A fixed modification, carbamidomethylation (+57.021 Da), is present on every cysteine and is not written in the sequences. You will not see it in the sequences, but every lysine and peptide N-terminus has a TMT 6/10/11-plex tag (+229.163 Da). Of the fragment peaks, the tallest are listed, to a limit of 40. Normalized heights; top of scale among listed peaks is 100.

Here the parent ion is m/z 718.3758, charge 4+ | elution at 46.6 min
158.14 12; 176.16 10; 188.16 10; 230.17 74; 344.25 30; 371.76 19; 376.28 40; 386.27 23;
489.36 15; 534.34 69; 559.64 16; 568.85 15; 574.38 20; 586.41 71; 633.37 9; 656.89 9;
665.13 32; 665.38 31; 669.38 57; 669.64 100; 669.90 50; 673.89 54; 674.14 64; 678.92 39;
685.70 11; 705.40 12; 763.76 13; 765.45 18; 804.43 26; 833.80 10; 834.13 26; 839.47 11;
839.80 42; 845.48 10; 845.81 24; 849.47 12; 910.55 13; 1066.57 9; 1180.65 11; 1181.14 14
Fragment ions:
- 376.28: y1
- 489.36: y2
- 586.41: y3
- 371.76: y4^2
- 534.34: y7^2
- 386.27: b1
- 568.85: y8-H3PO4^2
- 633.37: y9-H3PO4^2
- 705.40: b8-H3PO4^2
- 230.17: intact tag
Peptide: RPNKQEES[Phospho]ES[Phospho]PVERPLK
Estimated confidence: 0.99
Other possibilities: none close
Theoretical neutral mass: 2869.4709 Da | Cleavages seen: 6 of 16 | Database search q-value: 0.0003 | Protein's organism: Homo sapiens | Order taken from the database: P2-S10, P11-E13

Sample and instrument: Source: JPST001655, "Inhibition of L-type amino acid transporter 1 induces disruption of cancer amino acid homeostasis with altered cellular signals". Biological source: Homo sapiens. Sample details: material: biliary tract cancer cells; strain: KKU-100; time: 30 min; extract: Fe(III)-IMAC phosphopeptide enrichment. The proteins were cleaved with trypsin. Tandem mass spectra were obtained on Q Exactive.